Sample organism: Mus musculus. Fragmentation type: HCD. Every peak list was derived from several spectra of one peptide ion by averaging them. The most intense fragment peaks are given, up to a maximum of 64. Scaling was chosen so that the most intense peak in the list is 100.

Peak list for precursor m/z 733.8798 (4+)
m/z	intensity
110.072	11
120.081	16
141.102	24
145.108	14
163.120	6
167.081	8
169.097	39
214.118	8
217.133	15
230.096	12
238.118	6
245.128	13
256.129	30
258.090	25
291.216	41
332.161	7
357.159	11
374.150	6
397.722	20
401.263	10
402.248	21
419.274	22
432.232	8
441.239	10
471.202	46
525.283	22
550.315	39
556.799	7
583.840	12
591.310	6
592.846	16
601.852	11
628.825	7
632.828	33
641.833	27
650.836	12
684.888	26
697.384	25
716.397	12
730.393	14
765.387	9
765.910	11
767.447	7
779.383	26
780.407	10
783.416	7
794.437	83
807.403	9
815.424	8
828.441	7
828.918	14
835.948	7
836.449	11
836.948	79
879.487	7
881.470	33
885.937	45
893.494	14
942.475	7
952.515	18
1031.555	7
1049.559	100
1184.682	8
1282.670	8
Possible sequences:
1. (+144.10)-RK(+144.10)SVLC(+57.02)ST(+79.97)PC(+57.02)VNIPASPFMQK(+144.10): 40%
2. (+144.10)-RK(+144.10)S(+79.97)VLC(+57.02)STPC(+57.02)VNIPASPFMQK(+144.10): 35%
3. (+144.10)-RK(+144.10)SVLC(+57.02)S(+79.97)TPC(+57.02)VNIPASPFMQK(+144.10): 25%
Fragment matches, taking the likeliest candidate:
110.072	11	n/a
120.081	16	immonium F
141.102	24	int PA-CO
145.108	14	whole tag
163.120	6	n/a
167.081	8	n/a
169.097	39	int PA
214.118	8	int VN
217.133	15	int PF-CO
230.096	12	int PC(+57.02)-CO
238.118	6	int PAS-H2O
245.128	13	int PF
256.129	30	int PAS
258.090	25	int PC(+57.02)
291.216	41	y1
332.161	7	int SPF
357.159	11	int PC(+57.02)V
374.150	6	int C(+57.02)VN
397.722	20	y5++
401.263	10	y2-H2O
402.248	21	y2-NH3
419.274	22	y2
432.232	8	y6-H2O++
441.239	10	y6++
471.202	46	int PC(+57.02)VN
525.283	22	y8++
550.315	39	y3
556.799	7	n/a
583.840	12	n/a
591.310	6	n/a
592.846	16	n/a
601.852	11	b8-H3PO4++
628.825	7	n/a
632.828	33	n/a
641.833	27	b8-H2O++
650.836	12	b8++
684.888	26	n/a
697.384	25	y4
716.397	12	n/a
730.393	14	b10-H3PO4++
765.387	9	n/a
765.910	11	n/a
767.447	7	n/a
779.383	26	b10++
780.407	10	n/a
783.416	7	n/a
794.437	83	y5
807.403	9	n/a
815.424	8	n/a
828.441	7	n/a
828.918	14	b11++
835.948	7	n/a
836.449	11	n/a
836.948	79	b12-H3PO4++
879.487	7	n/a
881.470	33	y6
885.937	45	b12++
893.494	14	b13-H3PO4++
942.475	7	b13++
952.515	18	y7
1031.555	7	y8-H2O
1049.559	100	y8
1184.682	8	n/a
1282.670	8	b8-H2O